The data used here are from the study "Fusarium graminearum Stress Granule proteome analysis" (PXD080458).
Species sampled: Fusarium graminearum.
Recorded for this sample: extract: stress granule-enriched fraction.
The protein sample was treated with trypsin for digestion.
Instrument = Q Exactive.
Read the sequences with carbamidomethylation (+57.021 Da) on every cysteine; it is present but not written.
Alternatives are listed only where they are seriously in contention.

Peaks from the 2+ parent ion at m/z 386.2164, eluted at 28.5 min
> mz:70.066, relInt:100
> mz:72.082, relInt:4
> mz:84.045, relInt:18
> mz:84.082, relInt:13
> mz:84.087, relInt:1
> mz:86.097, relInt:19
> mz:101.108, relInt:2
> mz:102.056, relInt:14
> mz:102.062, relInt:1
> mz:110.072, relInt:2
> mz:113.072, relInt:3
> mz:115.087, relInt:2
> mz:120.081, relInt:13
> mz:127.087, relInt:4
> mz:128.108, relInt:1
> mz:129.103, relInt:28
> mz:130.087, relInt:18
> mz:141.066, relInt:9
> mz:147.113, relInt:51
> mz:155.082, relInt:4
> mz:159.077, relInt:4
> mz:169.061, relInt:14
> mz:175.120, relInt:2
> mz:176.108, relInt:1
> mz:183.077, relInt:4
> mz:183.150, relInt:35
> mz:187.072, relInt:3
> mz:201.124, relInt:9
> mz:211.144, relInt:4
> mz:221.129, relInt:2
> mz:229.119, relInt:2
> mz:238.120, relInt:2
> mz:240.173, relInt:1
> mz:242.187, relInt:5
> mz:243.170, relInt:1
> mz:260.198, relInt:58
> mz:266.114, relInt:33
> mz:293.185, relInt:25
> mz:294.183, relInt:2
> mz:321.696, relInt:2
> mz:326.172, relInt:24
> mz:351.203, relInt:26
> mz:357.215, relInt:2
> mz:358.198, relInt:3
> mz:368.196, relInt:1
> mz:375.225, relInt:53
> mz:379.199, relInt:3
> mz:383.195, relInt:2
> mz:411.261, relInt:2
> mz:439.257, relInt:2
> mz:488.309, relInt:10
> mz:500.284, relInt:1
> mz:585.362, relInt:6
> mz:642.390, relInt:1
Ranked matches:
- EGPIDLK [high, 99%]
Modifications: none; Chemical formula: C34H58N8O12; Precursor error: +1.1 ppm; Share of listed intensity explained: 87%; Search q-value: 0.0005; Organism: Gibberella zeae; Neutral mass: 770.418 Da
Ion assignments: 147.11 y1+; 260.20 y2+; 375.23 y3+; 488.31 y4+; 585.36 y5+; 293.19 y5++; 642.39 y6+; 321.70 y6++; 187.07 b2+; 129.10 y1-H2O+; 130.09 y1-NH3+; 242.19 y2-H2O+; 243.17 y2-NH3+; 357.22 y3-H2O+; 358.20 y3-NH3+; 169.06 b2-H2O+; 266.11 b3-H2O+; 379.20 b4-H2O+; 102.06 a1+; 159.08 a2+; 127.09 internal-GP-CO; 155.08 internal-GP; 183.15 internal-PI-CO; 201.12 internal-ID-CO; 211.14 internal-PI; 229.12 internal-ID; 326.17 internal-PID; 383.20 internal-GPID; 439.26 internal-PIDL; 70.07 imm P; 84.05 imm E-H2O; 84.08 imm K-NH3; 86.10 imm L/I; 101.11 imm K